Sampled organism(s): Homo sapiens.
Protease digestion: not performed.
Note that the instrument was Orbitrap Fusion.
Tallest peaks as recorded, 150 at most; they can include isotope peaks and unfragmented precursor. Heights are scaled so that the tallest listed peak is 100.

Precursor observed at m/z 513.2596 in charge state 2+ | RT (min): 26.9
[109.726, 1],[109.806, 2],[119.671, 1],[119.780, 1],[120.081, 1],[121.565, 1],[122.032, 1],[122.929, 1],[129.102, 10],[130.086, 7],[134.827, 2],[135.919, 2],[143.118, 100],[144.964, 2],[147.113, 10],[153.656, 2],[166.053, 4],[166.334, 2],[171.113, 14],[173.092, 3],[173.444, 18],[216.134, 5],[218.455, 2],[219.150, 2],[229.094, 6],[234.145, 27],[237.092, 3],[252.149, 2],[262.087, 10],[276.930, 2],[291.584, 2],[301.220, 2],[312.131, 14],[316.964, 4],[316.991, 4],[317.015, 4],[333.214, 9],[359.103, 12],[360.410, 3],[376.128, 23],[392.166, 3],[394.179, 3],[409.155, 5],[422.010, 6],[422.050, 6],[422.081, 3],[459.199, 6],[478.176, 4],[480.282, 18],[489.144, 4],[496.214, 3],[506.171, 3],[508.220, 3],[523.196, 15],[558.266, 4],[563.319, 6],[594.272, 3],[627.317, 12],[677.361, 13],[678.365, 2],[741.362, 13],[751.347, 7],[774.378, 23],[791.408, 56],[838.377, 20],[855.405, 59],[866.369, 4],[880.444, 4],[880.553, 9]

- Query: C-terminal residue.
  Lysine, i.e. K.

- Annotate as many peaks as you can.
  a2 at 143.118 | y7 at 855.405 | y7-CH4SO at 791.408 | y2 at 234.145 | internal-NNM(+15.99) at 376.128 | y7-NH3 at 838.377 | y4 at 480.282 | internal-NNM(+15.99)F at 523.196 | b2 at 171.113 | y6 at 741.362 | y6-CH4SO at 677.361 | y5 at 627.317 | internal-NM(+15.99) at 262.087 | y1-H2O at 129.102 | y1 at 147.113 | y3 at 333.214 | y1-NH3 at 130.086 | internal-NN at 229.094 | y5-CH4SO at 563.319 | internal-NM(+15.99)F at 409.155 | y2-H2O at 216.134 | internal-NM(+15.99)FV at 508.220 | internal-M(+15.99)FV at 394.179 | y6-CH4SO 13C at 678.365 | F immonium at 120.081

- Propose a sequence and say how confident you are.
  AVNNM(+15.99)FVSK (confident)

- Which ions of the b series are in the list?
  b2.

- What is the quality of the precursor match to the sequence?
  Error +3.4 ppm vs. calculated m/z 513.2579.